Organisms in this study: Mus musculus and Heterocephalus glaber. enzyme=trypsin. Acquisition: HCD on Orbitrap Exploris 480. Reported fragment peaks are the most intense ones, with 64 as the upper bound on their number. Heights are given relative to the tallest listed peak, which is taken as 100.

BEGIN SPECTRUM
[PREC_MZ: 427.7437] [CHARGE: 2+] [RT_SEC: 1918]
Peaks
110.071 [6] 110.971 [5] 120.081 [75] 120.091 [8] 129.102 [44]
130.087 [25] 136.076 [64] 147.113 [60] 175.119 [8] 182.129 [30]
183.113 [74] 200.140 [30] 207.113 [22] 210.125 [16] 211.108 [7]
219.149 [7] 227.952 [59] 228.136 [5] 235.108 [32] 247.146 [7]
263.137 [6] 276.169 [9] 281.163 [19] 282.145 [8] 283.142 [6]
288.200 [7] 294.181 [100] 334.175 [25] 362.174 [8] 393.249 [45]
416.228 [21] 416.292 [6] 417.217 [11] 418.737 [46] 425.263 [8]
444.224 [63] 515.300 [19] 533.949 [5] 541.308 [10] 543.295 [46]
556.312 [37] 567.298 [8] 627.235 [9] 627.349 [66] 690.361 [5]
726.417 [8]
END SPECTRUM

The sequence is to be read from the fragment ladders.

The precursor is at m/z 427.7437, its charge is 2+, and its neutral mass is 853.473 Da.

From the C-terminus, the y series, with water plus one proton (19.018) as its origin:
y1 147.113: +128.095 = K
y2 294.181: +147.068 = F
y3 393.249: +99.068 = V
y4 556.312: +163.063 = Y
y5 627.349: +71.037 = A
y6 726.417: +99.068 = V
Delta (MH+ - last y): 128.06 = Q

We match the spectrum to QVAYVFK, calculated mass 853.470 Da.

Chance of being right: 99%
Peaks accounted for: imm. F at 120.08, y1-H2O+ at 129.10, y1-NH3+ at 130.09, imm. Y at 136.08, y1+ at 147.11, a2+ at 200.14, AY-CO internal at 207.11, b2-H2O+ at 210.13, b2-NH3+ at 211.11, VF-CO internal at 219.15, b2+ at 228.14, AY internal at 235.11, VF internal at 247.15, YV internal at 263.14, y2-H2O+ at 276.17, b3-H2O+ at 281.16, b3-NH3+ at 282.15, y2+ at 294.18, VAY internal at 334.18, y3+ at 393.25, prec-H2O++ at 418.74, b4-H2O+ at 444.22, b5-H2O+ at 543.30, y4+ at 556.31, y5+ at 627.35, b6-H2O+ at 690.36, y6+ at 726.42